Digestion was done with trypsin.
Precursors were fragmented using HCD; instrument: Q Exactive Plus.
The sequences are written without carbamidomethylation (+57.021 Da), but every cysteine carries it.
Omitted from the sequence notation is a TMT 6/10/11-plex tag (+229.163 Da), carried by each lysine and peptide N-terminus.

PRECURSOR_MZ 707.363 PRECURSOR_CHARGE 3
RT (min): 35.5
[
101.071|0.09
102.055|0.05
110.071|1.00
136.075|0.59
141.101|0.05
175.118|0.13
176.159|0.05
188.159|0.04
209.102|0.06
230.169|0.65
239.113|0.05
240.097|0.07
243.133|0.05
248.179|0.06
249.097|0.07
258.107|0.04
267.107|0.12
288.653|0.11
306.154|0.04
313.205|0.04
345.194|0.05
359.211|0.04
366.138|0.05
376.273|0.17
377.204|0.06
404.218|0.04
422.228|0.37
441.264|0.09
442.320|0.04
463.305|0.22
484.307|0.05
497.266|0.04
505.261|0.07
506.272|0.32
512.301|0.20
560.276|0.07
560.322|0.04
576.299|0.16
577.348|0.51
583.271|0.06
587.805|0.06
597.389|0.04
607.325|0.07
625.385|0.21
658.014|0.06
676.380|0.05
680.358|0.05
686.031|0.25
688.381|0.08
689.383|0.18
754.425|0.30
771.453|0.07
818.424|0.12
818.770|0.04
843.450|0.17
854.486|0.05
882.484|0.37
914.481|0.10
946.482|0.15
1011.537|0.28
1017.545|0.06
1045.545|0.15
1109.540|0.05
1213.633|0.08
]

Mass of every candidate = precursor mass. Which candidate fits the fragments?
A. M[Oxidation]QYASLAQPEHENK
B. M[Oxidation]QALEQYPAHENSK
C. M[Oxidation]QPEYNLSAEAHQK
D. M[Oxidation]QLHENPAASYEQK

B

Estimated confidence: high, 99%
Peak annotations:
376.273,y1+
463.305,y2+
577.348,y3+
843.450,y5+
422.228,y5++
914.481,y6+
1011.537,y7+
506.272,y7++
587.805,y8++
377.204,b1+
505.261,b2+
576.299,b3+
689.383,b4+
818.424,b5+
946.482,b6+
1109.540,b7+
560.322,y3-NH3+
688.381,y4-H2O+
497.266,y7-H2O++
441.264,b2-CH4SO+
512.301,b3-CH4SO+
625.385,b4-CH4SO+
754.425,b5-CH4SO+
882.484,b6-CH4SO+
1045.545,b7-CH4SO+
1213.633,b9-CH4SO+
686.031,parent-CH4SO+++
209.102,AH internal
239.113,HE-CO internal
240.097,EQ-H2O internal
243.133,LE internal
249.097,HE-H2O internal
258.107,EQ internal
267.107,HE internal
306.154,PAH internal
101.071,imm. Q
102.055,imm. E
110.071,imm. H
136.075,imm. Y
230.169,whole tag